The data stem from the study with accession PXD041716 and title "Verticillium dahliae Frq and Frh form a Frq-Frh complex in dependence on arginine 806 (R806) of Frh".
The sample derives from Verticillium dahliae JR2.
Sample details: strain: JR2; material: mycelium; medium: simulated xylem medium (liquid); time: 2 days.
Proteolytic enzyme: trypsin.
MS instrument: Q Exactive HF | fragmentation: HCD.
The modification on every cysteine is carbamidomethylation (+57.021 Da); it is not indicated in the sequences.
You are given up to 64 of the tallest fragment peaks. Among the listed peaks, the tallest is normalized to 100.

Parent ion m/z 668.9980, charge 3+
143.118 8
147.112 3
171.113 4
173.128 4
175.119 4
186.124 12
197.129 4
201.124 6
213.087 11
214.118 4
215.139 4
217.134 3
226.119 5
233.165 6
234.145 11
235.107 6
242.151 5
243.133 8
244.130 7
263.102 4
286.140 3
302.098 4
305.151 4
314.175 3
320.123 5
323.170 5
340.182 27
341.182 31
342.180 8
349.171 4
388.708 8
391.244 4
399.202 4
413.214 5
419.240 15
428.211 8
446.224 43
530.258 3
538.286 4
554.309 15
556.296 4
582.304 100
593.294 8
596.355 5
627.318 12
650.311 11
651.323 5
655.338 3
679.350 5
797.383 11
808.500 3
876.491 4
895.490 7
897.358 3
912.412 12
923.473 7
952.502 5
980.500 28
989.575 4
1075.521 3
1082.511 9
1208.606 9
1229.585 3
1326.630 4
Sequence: RYVYPPFGIDFGFPDKS
Estimated confidence: almost certain
PTMs: none
Elemental formula: C98H133N21O25
Calculated monoisotopic mass: 2003.9781 Da
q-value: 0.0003
Protein match: NADP-dependent oxidoreductase domain-containing protein (BJF96_g9469, A0A2J8DSQ4)
Organism: Verticillium dahliae
Neutral mass: 2003.972 Da
Fragment ions: y2+ (234.15), y3+ (349.17), y4+ (446.22), y5+ (593.29), y6+ (650.31), y7+ (797.38), y8+ (912.41), y10+ (1082.51), y11+ (1229.59), y12+ (1326.63), b3+ (419.24), b4+ (582.30), b5+ (679.35), b5++ (340.18), b6++ (388.71), b7+ (923.47), b8+ (980.50), b10+ (1208.61), y4-H2O+ (428.21), b9-H2O++ (538.29), a3+ (391.24), a4+ (554.31), a8+ (952.50), int GI-CO (143.12), int GI (171.11), int PD (213.09), int DF-CO (235.11), int DK (244.13), int DF (263.10), int GID (286.14), int DFG (320.12), int PDK (341.18), int PPF (342.18), int PPFG (399.20), int PFGID (530.26), int PPFGID (627.32)